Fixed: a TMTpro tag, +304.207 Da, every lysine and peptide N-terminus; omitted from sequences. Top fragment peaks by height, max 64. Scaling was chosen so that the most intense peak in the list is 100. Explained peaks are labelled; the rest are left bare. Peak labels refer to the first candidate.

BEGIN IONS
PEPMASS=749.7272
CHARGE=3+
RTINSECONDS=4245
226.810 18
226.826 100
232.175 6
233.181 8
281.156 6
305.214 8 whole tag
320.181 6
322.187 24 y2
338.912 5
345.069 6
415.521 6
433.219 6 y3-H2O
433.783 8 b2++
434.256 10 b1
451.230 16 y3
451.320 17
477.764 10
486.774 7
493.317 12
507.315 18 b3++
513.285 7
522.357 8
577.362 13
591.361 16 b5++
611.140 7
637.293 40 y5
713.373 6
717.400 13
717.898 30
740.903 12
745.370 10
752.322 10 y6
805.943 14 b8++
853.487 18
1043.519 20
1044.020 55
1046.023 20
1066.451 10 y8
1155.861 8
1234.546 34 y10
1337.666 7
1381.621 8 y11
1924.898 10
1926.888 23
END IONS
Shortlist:
- EKFPAWQDADEFR | 0.99
Modified residues: only the fixed ones | Formula: C91[13C]14H153N21[15N]4O29 | Calculated monoisotopic mass: 2246.1617 Da | Mass error: -0.9 ppm | Explained intensity: 32% | Stretches of unproven order: P4-A5, W6-Q7, A9-D10, F12-R13

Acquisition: Digested with trypsin. What were the spectra measured on? Orbitrap Fusion Lumos.